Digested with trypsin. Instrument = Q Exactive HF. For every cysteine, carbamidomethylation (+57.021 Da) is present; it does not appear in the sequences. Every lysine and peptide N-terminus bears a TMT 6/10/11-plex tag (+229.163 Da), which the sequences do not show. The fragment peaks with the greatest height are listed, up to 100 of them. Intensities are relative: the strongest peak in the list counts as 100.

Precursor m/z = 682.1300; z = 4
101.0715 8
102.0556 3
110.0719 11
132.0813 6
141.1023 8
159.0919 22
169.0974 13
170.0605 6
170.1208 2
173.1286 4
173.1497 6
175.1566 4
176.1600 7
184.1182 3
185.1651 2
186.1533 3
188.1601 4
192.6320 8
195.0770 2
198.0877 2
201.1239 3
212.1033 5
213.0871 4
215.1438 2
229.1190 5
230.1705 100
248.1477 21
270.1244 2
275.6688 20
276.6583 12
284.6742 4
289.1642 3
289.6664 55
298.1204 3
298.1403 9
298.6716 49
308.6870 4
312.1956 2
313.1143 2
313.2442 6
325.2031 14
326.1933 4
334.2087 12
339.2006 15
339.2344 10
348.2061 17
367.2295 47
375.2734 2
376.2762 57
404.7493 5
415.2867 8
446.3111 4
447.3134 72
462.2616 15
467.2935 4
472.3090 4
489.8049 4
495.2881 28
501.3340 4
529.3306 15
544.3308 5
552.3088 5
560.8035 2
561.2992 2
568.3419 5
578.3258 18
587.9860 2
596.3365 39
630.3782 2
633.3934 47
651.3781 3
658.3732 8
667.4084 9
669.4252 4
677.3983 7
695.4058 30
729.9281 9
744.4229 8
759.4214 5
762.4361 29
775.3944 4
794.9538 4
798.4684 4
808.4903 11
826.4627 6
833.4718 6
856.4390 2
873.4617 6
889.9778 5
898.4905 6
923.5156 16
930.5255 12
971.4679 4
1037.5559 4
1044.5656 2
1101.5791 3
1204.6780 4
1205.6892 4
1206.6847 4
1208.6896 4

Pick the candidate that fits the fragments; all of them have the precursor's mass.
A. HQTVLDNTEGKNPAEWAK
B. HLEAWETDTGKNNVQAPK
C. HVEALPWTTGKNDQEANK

Which one? A, HQTVLDNTEGKNPAEWAK. b and y ions matched: 22 for A, 4 for B and 3 for C.

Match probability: 0.99
Peak identities:
y1: 376.2762
y2: 447.3134
y3: 633.3934
y4: 762.4361
y5: 833.4718
y6: 930.5255
y7: 1044.5656
y9 2+: 729.9281
b1: 367.2295
b1 2+: 184.1182
b2: 495.2881
b2 2+: 248.1477
b3: 596.3365
b3 2+: 298.6716
b4: 695.4058
b4 2+: 348.2061
b5: 808.4903
b5 2+: 404.7493
b6: 923.5156
b6 2+: 462.2616
b7: 1037.5559
b12 2+: 898.4905
y3-NH3 2+: 308.6870
y4-H2O: 744.4229
b3-H2O: 578.3258
b3-H2O 2+: 289.6664
b4-H2O: 677.3983
b4-H2O 2+: 339.2006
b8-H2O 2+: 560.8035
b8-NH3 2+: 561.2992
b12-NH3 2+: 889.9778
a1: 339.2344
a2: 467.2935
a3: 568.3419
a4: 667.4084
int. PA-CO: 141.1023
int. PA: 169.0974
int. TV-CO: 173.1286
int. TV: 201.1239
int. NP: 212.1033
int. LD: 229.1190
int. PAE: 298.1403
int. GK: 415.2867
int. KN: 472.3090
int. GKN: 529.3306
int. EGK: 544.3308
int. EGKN: 658.3732
imm Q: 101.0715
imm E: 102.0556
imm H: 110.0719
imm W: 159.0919
cleaved tag: 230.1705